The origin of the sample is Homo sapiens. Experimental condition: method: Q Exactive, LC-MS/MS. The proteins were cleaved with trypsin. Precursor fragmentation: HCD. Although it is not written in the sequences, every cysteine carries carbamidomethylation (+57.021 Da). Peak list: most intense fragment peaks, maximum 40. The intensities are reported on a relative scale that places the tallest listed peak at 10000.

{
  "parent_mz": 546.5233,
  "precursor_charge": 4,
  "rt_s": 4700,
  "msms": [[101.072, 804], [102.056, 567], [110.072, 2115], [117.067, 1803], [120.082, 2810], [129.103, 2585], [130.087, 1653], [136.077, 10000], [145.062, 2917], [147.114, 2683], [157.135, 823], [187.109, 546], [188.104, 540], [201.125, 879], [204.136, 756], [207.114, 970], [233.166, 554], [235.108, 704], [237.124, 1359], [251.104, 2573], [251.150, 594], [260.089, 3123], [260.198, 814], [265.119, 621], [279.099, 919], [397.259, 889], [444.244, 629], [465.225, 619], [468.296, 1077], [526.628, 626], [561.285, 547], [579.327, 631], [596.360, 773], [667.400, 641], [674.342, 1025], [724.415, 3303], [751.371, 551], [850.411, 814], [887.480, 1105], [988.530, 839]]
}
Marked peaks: Q immonium (101.072), E immonium (102.056), H immonium (110.072), a2 (117.067), y1-H2O (129.103), y1-NH3 (130.087), Y immonium (136.077), b2 (145.062), y1 (147.114), int VT (201.125), int YA-CO (207.114), int YA (235.108), int TY-CO (237.124), int DY-CO (251.104), int HL (251.150), b3 (260.089), y2 (260.198), int TY (265.119), int DY (279.099), y3 (397.259), y8++ (444.244), y4 (468.296), y5-NH3 (579.327), y5 (596.360), y7 (724.415), y8 (887.480), y9 (988.530)
Shortlist: {"SGDYALERM(ox)GVTYGAQAHLK": "near certain"}
Modifications: oxidation on M9 | Monoisotopic mass: 2182.0477 Da | Error: +7.5 ppm | Share of listed intensity explained: 81% | Cleavages seen: 10 of 19 | From protein: Sarcosine dehydrogenase, mitochondrial (SARDH, Q9UL12) | Protein's organism: Homo sapiens | Observed mass: 2182.064 Da